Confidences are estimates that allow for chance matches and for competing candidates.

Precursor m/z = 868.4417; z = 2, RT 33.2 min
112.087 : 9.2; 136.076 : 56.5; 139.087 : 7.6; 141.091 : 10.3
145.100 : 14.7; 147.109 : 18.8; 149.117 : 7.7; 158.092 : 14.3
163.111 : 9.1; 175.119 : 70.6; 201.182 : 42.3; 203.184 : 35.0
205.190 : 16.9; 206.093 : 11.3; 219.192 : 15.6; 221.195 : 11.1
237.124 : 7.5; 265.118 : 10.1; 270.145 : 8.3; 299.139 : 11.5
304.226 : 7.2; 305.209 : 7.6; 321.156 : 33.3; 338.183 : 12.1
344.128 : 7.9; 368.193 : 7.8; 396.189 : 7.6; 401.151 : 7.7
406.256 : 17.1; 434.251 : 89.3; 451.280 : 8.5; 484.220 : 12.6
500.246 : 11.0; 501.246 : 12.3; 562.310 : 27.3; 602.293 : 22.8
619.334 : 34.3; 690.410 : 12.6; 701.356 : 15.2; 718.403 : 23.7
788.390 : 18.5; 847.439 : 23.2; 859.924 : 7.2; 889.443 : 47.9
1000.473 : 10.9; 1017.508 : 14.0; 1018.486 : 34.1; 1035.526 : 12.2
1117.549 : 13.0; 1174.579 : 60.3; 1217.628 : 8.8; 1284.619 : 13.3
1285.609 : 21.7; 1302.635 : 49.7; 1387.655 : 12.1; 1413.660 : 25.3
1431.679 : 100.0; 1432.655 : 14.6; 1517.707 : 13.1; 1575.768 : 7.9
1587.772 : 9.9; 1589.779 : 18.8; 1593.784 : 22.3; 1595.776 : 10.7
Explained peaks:
175.119  y1 +R
338.183  y2 +Y
501.246  y3 +Y
602.293  y4 +T
701.356  y5 +V
788.390  y6 +S
889.443  y7 +T
1018.486  y8 +E
1117.549  y9 +V
1174.579  y10 +G
1302.635  y11 +Q
434.251  b1 +(+304.21)-E
562.310  b2 +Q
619.334  b3 +G
718.403  b4 +V
847.439  b5 +E
1035.526  b7 +TS
158.092  y1-NH3
321.156  y2-NH3
484.220  y3-NH3
1000.473  y8-H2O
1284.619  y11-H2O
1285.609  y11-NH3
1017.508  b7-H2O
1217.628  b9-H2O
406.256  a1
690.410  a4
859.924  precursor-NH3 2+
237.124  internal TY-CO
265.118  internal TY
112.087  Imm-R-NH3
136.076  Imm-Y
Likeliest peptide: (+304.21)-EQGVETSVTYYR
Est. probability: 0.99
Competing matches: none close
Modified residues: an iTRAQ 8-plex tag on the N-terminus
Formula: C69[13C]7H118N19[15N]O26
Theoretical neutral mass: 1734.8731 Da
Mass error: -2.5 ppm
Intensity explained: 61%
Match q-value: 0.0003
Residues the ladder does not order: none

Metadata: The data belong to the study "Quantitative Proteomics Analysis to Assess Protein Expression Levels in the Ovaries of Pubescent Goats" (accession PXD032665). Sample origin: Capra hircus. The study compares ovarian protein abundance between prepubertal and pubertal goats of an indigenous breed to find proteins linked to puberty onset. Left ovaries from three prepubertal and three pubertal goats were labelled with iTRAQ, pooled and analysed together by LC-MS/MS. The digesting enzyme was trypsin. The mass spectrometer was Q Exactive HF.